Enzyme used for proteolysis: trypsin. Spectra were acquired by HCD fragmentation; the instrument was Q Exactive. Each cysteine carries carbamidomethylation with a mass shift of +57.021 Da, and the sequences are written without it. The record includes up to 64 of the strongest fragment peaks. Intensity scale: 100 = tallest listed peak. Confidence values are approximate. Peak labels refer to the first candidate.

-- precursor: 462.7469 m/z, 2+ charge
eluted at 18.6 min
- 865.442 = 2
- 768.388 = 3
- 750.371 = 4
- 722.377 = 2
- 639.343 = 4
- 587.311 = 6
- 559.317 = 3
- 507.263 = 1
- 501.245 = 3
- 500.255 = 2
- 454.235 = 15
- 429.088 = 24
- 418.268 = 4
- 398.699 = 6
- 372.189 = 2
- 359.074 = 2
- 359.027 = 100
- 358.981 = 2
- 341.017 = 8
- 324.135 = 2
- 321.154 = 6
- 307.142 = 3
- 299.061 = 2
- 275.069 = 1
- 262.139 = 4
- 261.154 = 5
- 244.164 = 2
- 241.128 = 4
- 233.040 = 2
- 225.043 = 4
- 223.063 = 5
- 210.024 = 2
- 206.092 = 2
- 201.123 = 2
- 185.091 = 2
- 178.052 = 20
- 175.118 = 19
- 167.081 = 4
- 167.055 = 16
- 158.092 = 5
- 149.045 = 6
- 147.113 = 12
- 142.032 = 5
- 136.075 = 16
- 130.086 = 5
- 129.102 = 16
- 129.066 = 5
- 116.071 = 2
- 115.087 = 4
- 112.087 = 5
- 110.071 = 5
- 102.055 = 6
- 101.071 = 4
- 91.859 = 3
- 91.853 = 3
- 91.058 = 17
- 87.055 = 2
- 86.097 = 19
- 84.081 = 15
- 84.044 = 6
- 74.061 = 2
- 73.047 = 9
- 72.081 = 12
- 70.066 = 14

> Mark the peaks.
175.118: y1 | 639.343: y5 | 768.388: y6 | 587.311: b5 | 750.371: b6 | 158.092: y1-NH3 | 321.154: y2-NH3 | 559.317: a5 | 722.377: a6 | 454.235: p-NH3^2 | 74.061: imm. T | 84.044: imm. E-H2O | 86.097: imm. L/I | 102.055: imm. E | 112.087: imm. R-NH3 | 136.075: imm. Y

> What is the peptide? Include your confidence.
RETSIYR [98%]